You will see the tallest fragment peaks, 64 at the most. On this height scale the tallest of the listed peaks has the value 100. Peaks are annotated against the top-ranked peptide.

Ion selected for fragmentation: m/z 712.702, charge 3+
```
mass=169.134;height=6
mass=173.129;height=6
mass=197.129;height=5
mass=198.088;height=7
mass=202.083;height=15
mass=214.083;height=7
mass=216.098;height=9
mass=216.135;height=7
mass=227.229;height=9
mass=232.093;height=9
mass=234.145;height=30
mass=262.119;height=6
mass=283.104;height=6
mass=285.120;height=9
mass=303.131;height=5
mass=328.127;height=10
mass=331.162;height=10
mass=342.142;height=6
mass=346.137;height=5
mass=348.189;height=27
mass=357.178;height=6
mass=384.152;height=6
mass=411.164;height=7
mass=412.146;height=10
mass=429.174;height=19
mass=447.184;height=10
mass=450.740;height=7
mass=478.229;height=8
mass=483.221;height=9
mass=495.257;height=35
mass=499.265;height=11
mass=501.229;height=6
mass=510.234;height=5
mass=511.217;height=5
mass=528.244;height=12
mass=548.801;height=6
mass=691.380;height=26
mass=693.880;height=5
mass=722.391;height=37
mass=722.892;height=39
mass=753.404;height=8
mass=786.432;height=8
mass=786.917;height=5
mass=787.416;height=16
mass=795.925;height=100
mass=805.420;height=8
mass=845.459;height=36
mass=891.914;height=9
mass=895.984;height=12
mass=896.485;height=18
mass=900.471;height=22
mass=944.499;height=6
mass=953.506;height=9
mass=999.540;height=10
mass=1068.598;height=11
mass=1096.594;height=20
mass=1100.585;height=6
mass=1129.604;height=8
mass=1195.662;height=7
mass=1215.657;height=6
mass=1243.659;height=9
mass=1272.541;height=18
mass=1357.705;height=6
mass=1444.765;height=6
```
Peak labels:
| m/z | ion |
|---|---|
| 169.134 | int. PV-CO |
| 197.129 | int. PV |
| 198.088 | int. NT-H2O |
| 202.083 | int. SN |
| 214.083 | b3-H2O |
| 216.098 | int. NT |
| 216.135 | y2-H2O |
| 232.093 | b3 |
| 234.145 | y2 |
| 262.119 | int. FN |
| 285.120 | int. SNT-H2O |
| 303.131 | int. SNT |
| 328.127 | b4-H2O |
| 331.162 | y3-NH3 |
| 346.137 | b4 |
| 348.189 | y3 |
| 429.174 | b5-H2O |
| 447.184 | b5 |
| 478.229 | y4-NH3 |
| 495.257 | y4 |
| 528.244 | b6-H2O |
| 691.380 | y6 |
| 693.880 | y12 2+ |
| 722.391 | y13 2+ |
| 722.892 | y13 2+ 13C |
| 786.917 | y14-H2O 2+ |
| 787.416 | y7-H2O |
| 795.925 | y14 2+ |
| 805.420 | y7 |
| 845.459 | y15 2+ |
| 895.984 | y16 2+ |
| 896.485 | y16 2+ 13C |
| 944.499 | y17-NH3 2+ |
| 1129.604 | y10 |
Proposed peptide: SGSNTVFGTRPVQNPVFNSK (confidence 0.99)
Mods: none; Formula: C93H146N28O30; Matched intensity: 69%; Bonds covered: 12 of 19; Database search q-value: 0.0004; Protein: Wu:fi42e03 (wu:fi42e03, F1QPC7); Species: Danio rerio; Precursor neutral mass: 2135.084 Da; Order not fixed by the main ion series: S1-S3, T9-R10, P11-Q13, P15-V16, S19-K20

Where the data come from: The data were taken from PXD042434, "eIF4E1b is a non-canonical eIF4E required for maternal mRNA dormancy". The sample under study is from Danio rerio. The sample was digested using trypsin. The peptide ions were fragmented by HCD.